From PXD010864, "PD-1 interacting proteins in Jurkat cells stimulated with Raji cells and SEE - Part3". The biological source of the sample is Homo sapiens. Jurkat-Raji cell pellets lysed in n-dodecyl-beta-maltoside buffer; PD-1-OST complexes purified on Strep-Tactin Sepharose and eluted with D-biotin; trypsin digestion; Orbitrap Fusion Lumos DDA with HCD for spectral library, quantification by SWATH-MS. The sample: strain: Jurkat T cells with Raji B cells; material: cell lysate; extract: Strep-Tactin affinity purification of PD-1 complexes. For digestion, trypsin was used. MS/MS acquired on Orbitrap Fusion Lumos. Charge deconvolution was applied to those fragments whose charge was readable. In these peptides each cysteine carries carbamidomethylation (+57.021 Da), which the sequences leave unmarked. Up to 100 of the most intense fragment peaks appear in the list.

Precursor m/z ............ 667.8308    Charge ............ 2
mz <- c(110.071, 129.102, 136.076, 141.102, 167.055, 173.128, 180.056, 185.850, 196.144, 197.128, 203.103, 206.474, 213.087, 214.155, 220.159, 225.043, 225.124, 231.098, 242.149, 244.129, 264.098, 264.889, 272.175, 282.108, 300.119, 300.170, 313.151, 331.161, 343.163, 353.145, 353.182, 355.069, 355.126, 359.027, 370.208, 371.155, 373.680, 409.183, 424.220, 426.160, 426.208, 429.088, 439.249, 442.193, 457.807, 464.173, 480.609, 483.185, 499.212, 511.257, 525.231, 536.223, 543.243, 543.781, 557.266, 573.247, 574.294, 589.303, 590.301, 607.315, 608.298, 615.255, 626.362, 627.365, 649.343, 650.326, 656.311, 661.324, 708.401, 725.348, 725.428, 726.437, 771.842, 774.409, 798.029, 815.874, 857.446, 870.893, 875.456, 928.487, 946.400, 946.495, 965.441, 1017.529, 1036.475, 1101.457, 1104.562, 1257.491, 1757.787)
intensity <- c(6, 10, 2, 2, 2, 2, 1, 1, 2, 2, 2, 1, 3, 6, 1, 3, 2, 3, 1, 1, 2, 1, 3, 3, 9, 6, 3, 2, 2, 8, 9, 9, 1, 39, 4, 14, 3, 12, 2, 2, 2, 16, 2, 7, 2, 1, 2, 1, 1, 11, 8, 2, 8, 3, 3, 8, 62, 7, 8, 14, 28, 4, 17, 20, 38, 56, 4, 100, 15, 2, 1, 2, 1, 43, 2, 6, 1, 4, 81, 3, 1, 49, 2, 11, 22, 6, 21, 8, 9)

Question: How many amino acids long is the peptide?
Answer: Length: 14 residues.

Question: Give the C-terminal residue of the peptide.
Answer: Arginine, symbol R.

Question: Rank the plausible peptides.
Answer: ETSAATLSPGASSR (99%)

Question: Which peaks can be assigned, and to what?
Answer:
ion	m/z
y6	574.29
y7	661.32
y8	774.41
y9	875.46
y10	946.50
y11	1017.53
y12	1104.56
b2	231.10
y6-17	557.27
y9-18	857.45
y10-18	928.49
y12-18^2+	543.78
b2-18	213.09
b3-18	300.12
b4-18	371.16
b5-18	442.19
b6-18	543.24
a2	203.10
internal AAT	244.13
internal SPGA	313.15
internal TSAA	331.16

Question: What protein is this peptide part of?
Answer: Testis-expressed protein 264 (TEX264, Q9Y6I9), residues 237 to 250.

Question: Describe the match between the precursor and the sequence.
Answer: Theory gives m/z 667.8310; the error is then -0.2 ppm.

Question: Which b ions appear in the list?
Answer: b2.

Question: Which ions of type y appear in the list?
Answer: y6, y7, y8, y9, y10, y11 and y12.